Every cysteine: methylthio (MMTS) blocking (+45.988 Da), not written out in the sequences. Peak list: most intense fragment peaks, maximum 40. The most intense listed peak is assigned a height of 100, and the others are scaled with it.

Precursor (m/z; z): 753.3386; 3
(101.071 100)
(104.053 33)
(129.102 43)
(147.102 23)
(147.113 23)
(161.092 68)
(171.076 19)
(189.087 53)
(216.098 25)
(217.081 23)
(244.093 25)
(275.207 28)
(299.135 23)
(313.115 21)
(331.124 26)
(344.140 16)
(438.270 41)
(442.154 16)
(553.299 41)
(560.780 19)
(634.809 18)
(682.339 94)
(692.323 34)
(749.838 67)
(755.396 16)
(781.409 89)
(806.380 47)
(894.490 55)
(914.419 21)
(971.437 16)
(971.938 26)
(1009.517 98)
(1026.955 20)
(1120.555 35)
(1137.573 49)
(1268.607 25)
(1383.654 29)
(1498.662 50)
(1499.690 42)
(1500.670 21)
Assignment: TSQNSELN[Deamidated]N[Deamidated]MQDLVEDYKK
Est. probability: 99%
Other possibilities: -
Modifications: deamidation on N8 and deamidation on N9 | Chemical formula: C93H148N24O39S | Theoretical neutral mass: 2257.0056 Da | Precursor error: -5.2 ppm | Intensity explained: 91% | Organism: Homo sapiens | Residues the ladder does not order: T1-S2, S5-E6
Ions assigned: 101.071 [imm(Q)], 104.053 [imm(M)], 129.102 [y1-H2O], 147.113 [y1], 161.092 [a2], 171.076 [b2-H2O], 189.087 [b2], 216.098 [internal-SQ], 217.081 [internal-SE], 244.093 [internal-QD], 275.207 [y2], 299.135 [b3-H2O], 313.115 [internal-NSE-H2O], 331.124 [internal-NSE], 438.270 [y3], 553.299 [y4], 560.780 [y9-NH3++], 634.809 [y10++], 682.339 [y5], 692.323 [y11++], 749.838 [y12++], 781.409 [y6], 806.380 [y13++], 894.490 [y7], 914.419 [y15++], 971.437 [y16++], 971.938 [y16++ isotope], 1009.517 [y8], 1026.955 [y17-NH3++], 1120.555 [y9-NH3], 1137.573 [y9], 1268.607 [y10], 1383.654 [y11], 1498.662 [y12]

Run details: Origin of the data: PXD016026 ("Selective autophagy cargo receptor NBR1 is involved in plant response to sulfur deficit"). Organism: Arabidopsis thaliana. Conditions of this sample: treatment: sulfur sufficient. The protease used was trypsin. Precursors were fragmented using HCD; instrument: LTQ Orbitrap Velos.